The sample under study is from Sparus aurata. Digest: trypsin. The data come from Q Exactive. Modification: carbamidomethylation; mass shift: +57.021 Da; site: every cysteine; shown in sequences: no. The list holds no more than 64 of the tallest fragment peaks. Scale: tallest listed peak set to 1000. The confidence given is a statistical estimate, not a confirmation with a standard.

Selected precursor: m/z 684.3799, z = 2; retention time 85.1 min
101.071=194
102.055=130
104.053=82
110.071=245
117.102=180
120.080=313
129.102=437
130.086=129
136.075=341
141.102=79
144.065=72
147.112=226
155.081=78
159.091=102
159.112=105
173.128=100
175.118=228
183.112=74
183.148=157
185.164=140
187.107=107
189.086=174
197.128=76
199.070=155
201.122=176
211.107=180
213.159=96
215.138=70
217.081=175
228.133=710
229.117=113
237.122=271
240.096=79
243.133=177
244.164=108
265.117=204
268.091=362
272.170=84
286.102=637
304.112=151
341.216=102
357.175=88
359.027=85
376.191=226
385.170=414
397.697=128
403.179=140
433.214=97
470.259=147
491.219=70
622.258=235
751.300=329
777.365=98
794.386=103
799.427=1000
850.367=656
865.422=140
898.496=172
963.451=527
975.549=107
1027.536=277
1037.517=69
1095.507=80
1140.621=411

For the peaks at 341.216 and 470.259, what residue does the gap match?
Here the gap is 129.043, a match for glutamate (E) with its residue mass of 129.043.

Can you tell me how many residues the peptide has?
Length: 12 residues.

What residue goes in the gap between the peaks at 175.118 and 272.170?
The gap amounts to 97.052; the matching residue is proline (P) at residue mass 97.053.

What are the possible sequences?
1. VQIEVPETSLPR - confident, 99%

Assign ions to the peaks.
mz,ion
101.071,Q immonium
102.055,E immonium
175.118,y1
211.107,b2-NH3
228.133,b2
272.170,y2
341.216,b3
470.259,b4
799.427,y7
898.496,y8
1027.536,y9
1140.621,y10
Further peaks fit a co-eluting peptide: DTSVIVEMDNSR [z=2] - b2 217.081, b3 304.112, y3 376.191, b4 403.179, y4 491.219, y5 622.258, y6 751.300, y7 850.367, y8 963.451